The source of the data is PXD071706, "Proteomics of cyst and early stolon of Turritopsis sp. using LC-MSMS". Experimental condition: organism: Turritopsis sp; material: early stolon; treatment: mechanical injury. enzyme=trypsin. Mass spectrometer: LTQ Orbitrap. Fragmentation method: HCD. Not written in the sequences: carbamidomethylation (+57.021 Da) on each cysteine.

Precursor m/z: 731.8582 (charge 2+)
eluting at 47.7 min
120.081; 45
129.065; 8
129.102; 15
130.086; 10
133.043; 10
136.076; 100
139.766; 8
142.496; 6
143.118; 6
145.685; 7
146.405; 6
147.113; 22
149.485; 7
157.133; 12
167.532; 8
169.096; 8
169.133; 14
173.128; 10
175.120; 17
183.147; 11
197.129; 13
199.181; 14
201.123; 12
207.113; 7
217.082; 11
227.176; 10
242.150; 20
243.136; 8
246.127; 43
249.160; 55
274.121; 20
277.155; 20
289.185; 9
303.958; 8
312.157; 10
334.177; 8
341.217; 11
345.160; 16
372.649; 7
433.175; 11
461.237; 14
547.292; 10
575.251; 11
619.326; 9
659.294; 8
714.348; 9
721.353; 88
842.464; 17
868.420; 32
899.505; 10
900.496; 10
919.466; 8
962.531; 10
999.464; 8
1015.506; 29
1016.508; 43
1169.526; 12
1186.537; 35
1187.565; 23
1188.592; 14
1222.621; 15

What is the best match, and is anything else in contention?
{"IYGNFFPYGDAAK": 0.99}

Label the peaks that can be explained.
immonium F at 120.08 | y1-18 at 129.10 | y1-17 at 130.09 | immonium Y at 136.08 | y1 at 147.11 | y2-17 at 201.12 | a2 at 249.16 | b2 at 277.16 | y3 at 289.19 | b3 at 334.18 | internal-PYGD at 433.18 | y5 at 461.24 | internal-PYGDAA at 575.25 | y7 at 721.35 | y8 at 868.42 | y11-17 at 1169.53

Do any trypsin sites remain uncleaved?
There are none.

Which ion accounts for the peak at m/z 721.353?
The peak at m/z 721.353 is y7: the last 7 residues (PYGDAAK), charge 1+.

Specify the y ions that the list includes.
y1, y3, y5, y7 and y8.

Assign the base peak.
m/z 136.076, ion immonium Y, the immonium ion of tyrosine.